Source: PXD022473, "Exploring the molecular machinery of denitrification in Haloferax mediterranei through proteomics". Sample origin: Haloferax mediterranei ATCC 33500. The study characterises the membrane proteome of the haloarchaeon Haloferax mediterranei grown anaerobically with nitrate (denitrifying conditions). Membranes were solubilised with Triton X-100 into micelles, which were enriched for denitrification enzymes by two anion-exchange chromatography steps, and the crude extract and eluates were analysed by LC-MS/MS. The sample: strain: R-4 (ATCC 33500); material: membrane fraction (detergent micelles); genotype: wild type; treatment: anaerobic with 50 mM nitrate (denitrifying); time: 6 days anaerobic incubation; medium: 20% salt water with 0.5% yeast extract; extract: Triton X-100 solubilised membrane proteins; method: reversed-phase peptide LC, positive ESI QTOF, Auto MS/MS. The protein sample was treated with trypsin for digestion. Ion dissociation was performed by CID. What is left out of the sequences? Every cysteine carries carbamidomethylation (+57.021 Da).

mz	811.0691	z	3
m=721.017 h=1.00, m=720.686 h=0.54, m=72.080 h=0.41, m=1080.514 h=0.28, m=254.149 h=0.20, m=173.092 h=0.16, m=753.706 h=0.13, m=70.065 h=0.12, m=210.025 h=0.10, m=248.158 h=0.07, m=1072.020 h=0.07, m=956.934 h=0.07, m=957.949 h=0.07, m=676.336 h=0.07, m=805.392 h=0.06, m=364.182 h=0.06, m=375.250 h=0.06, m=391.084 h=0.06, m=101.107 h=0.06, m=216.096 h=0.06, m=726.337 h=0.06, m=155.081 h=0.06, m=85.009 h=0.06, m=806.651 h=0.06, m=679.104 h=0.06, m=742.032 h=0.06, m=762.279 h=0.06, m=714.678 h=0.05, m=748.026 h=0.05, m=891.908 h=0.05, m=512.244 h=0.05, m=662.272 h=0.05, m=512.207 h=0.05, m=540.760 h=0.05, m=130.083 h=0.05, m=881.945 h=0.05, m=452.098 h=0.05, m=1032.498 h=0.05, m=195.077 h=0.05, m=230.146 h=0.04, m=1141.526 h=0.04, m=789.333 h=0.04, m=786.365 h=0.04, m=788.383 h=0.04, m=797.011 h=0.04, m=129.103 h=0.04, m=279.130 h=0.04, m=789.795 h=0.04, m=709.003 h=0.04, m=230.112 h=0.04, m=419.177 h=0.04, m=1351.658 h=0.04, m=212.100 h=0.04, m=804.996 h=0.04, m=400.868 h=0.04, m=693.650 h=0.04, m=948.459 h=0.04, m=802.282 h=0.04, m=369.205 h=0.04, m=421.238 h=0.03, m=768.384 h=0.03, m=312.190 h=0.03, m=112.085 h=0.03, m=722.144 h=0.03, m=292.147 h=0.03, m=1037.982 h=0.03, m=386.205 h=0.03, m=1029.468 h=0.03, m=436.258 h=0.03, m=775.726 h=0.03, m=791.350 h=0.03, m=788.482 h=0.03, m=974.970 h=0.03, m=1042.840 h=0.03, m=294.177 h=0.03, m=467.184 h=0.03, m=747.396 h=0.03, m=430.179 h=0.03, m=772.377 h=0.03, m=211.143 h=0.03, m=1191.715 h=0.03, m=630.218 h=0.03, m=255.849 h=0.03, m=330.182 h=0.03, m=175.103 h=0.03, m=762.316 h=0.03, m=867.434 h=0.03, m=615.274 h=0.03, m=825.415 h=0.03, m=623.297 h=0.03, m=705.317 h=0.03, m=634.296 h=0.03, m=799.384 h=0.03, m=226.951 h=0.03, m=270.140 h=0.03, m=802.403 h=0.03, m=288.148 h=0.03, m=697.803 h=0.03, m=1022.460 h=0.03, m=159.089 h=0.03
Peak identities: 248.16: y2 | 726.34: y6 | 1141.53: y9 | 1351.66: y11 | 676.34: y11^2 | 881.95: y15^2 | 974.97: y17^2 | 753.71: y20^3 | 173.09: b2 | 1080.51: b11 | 129.10: y1-18 | 230.15: y2-18 | 1022.46: y8-18 | 1072.02: y19-17^2 | 155.08: b2-18 | 254.15: b3-18 | 805.39: precursor-17^3 | 312.19: internal PIT | 512.21: internal PNGEN | 70.07: immonium P | 72.08: immonium V | 101.11: immonium K | 159.09: immonium W
First choice: ATVPNGENPISPITQWHEPDTK [probable, 90%]
Modified residues: none
Elemental formula: C107H163N29O36
Bonds covered: 7 of 21
Species: Haloferax mediterranei
Residues whose order the peaks leave open: A1-T2, V3-N5, G6-E7, N8-S11, P12-I13, T14-W16, H17-D20, T21-K22